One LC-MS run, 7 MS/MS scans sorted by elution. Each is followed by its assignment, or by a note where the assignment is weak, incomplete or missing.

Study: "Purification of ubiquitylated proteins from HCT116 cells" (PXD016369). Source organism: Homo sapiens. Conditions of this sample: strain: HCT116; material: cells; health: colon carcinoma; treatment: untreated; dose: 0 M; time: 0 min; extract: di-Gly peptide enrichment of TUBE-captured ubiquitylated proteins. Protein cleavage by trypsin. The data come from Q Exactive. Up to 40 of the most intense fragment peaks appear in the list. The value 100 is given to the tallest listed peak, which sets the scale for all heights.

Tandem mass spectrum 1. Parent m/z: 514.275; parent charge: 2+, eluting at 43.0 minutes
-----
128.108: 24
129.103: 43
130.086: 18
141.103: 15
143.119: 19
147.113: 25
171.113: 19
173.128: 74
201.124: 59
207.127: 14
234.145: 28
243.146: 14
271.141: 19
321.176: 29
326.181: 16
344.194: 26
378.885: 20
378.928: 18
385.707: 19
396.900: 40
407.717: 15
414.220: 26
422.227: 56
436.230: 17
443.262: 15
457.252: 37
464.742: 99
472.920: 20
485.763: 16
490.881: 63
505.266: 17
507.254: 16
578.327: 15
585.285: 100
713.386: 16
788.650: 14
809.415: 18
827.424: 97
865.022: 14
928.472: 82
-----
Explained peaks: [(147.113, "y1"), (234.145, "y2"), (321.176, "y3"), (422.227, "y4"), (585.285, "y5"), (827.424, "y6"), (414.220, "y6++"), (928.472, "y7"), (464.742, "y7++"), (201.124, "b2"), (443.262, "b3"), (129.103, "y1-H2O"), (130.086, "y1-NH3"), (809.415, "y6-H2O"), (173.128, "a2"), (505.266, "p-H2O++"), (326.181, "int. TK(+114.04)-H2O"), (344.194, "int. TK(+114.04)"), (507.254, "int. TK(+114.04)Y")]
Ranking:
1. VTK(+114.04)YTSSK (confidence 99%)
Formula: C44H74N12O16
Observed mass: 1026.535 Da
Stretches of unproven order: none

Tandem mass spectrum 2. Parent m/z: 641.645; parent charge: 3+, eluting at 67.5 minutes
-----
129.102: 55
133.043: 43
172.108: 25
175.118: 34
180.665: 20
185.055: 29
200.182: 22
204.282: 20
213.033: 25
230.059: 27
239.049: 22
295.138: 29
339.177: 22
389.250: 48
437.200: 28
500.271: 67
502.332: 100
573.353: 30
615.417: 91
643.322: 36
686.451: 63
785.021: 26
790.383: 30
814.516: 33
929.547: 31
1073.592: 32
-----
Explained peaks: [(175.118, "y1"), (389.250, "y3"), (502.332, "y4"), (615.417, "y5"), (686.451, "y6"), (814.516, "y7"), (929.547, "y8"), (1073.592, "y10"), (500.271, "y9-NH3++"), (133.043, "a1")]
Ranking:
1. C(+57.02)N(+0.98)GTSSK(+114.04)GSDQAIITLR (confidence 90%)
Formula: C76H131N25O31S
Protein match: Basigin (BSG, P35613)
Observed mass: 1921.913 Da
Stretches of unproven order: C1-K7, G8-S9, T15-L16

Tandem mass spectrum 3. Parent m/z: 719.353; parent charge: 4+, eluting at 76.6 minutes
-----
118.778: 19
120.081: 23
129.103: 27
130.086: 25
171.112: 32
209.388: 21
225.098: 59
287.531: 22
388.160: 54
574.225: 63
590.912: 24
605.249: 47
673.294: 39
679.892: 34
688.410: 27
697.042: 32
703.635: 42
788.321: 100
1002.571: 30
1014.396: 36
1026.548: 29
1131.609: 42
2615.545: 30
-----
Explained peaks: [(688.410, "y4"), (1002.571, "y7"), (1131.609, "y8"), (225.098, "b2"), (388.160, "b3"), (574.225, "b5"), (673.294, "b6"), (788.321, "b7"), (129.103, "y1-H2O"), (130.086, "y1-NH3"), (171.112, "int. LG"), (120.081, "Imm-F")]
Ranking:
1. SHYADVDPENQNFLLESNLGK(+114.04)K(+114.04)K (confidence 40%)
Observed mass: 2873.383 Da

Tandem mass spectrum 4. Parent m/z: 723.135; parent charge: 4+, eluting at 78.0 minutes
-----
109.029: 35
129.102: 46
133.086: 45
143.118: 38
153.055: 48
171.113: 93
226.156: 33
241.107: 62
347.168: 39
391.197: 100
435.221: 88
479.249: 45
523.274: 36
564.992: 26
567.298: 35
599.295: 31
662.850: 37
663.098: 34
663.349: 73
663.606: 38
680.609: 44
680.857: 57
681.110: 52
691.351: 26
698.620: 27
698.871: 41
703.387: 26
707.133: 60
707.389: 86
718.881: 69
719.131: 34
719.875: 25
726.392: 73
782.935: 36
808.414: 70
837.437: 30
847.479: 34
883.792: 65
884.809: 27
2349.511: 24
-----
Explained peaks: [(726.392, "y14++"), (782.935, "y15++"), (564.992, "y16+++"), (808.414, "y21+++"), (662.850, "y23++++"), (680.609, "y24++++"), (171.113, "b2"), (599.295, "b10++"), (719.875, "b12++"), (129.102, "y1-H2O"), (143.118, "a2"), (707.133, "p-CH4SO++++"), (718.881, "p-NH3++++"), (663.098, "y23++++ M+1"), (663.349, "y23++++ M+2"), (663.606, "y23++++ M+3"), (680.857, "y24++++ M+1"), (681.110, "y24++++ M+2"), (707.389, "p-CH4SO++++ M+1"), (719.131, "p-NH3++++ M+1")]
Ranking:
1. VAAPKHW(+31.99)M(+15.99)LDKLTGVFAPRPSTGPHK (confidence 30%)
2. VAAPKH(+15.99)W(+31.99)MLDKLTGVFAPRPSTGPHK (confidence 5%)
The doubt is over which residue is modified.
Observed mass: 2888.511 Da

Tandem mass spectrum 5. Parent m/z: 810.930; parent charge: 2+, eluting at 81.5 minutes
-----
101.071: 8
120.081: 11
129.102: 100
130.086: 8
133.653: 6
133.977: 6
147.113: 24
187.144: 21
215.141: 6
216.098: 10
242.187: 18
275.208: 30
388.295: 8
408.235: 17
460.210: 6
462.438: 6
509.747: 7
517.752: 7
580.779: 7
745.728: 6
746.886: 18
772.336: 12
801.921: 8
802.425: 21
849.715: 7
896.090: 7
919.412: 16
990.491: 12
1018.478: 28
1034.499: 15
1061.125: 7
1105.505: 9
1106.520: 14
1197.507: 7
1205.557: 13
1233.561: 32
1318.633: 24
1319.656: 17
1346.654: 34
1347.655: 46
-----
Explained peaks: [(147.113, "y1"), (275.208, "y2"), (388.295, "y3"), (772.336, "b5"), (919.412, "b6"), (460.210, "b6++"), (1018.478, "b7"), (509.747, "b7++"), (1105.505, "b8"), (1233.561, "b9"), (1346.654, "b10"), (129.102, "y1-H2O"), (130.086, "y1-NH3"), (801.921, "p-H2O++"), (802.425, "p-NH3++"), (101.071, "Imm-Q"), (120.081, "Imm-F"), (1347.655, "b10 M+1")]
Ranking:
1. SRFW(+31.99)YFVSQLKK (confidence 85%)
Formula: C78H113N19O19
Protein match: Large ribosomal subunit protein eL20 (RPL18A, Q02543)
Observed mass: 1619.845 Da
Stretches of unproven order: S1-Y5

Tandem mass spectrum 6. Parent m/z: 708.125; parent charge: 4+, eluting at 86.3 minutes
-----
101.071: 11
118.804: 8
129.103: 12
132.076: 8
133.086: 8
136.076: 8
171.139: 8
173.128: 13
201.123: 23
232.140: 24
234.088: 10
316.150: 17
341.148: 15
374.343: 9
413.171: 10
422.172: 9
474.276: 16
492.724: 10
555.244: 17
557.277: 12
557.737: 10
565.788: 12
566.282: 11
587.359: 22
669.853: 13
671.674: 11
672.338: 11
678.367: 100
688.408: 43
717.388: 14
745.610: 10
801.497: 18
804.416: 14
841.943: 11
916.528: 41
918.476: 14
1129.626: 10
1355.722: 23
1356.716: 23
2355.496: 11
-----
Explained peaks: [(232.140, "y2"), (474.276, "y3"), (587.359, "y4"), (688.408, "y5"), (801.497, "y6"), (916.528, "y7"), (1129.626, "y9"), (1355.722, "y11"), (678.367, "y11++"), (841.943, "y14++"), (717.388, "b5"), (804.416, "b6"), (918.476, "b7"), (669.853, "y11-NH3++"), (565.788, "b9-NH3++"), (672.338, "b11-H2O++"), (173.128, "int. LS-CO"), (201.123, "int. LS"), (316.150, "int. TVD"), (101.071, "Imm-Q"), (1356.716, "y11 M+1")]
Ranking:
1. M(+15.99)K(+114.04)TILSNQTVDIPENVDITLK(+114.04)GR (confidence 80%)
Observed mass: 2828.471 Da

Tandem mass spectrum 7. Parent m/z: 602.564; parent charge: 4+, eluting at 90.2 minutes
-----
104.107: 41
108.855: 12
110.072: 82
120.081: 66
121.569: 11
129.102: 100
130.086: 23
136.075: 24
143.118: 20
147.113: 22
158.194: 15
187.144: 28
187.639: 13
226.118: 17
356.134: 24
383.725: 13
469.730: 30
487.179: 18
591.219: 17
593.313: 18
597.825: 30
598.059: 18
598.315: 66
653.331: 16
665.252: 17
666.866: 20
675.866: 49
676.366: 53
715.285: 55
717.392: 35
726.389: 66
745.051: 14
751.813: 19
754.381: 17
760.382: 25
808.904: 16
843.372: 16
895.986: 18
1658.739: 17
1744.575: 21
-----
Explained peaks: [(147.113, "y1"), (597.825, "y11++"), (675.866, "y13++"), (726.389, "y14++"), (356.134, "b2"), (487.179, "b3"), (715.285, "b5"), (843.372, "b6"), (754.381, "b20+++"), (129.102, "y1-H2O"), (130.086, "y1-NH3"), (666.866, "y13-H2O++"), (717.392, "y14-H2O++"), (895.986, "y17-NH3++"), (469.730, "b7-H2O++"), (598.059, "p-H2O++++"), (110.072, "Imm-H"), (120.081, "Imm-F"), (676.366, "y13++ M+1")]
Ranking:
1. HW(+31.99)MLDKLTGVFAPRPSTGPHK (confidence 40%)
Observed mass: 2406.227 Da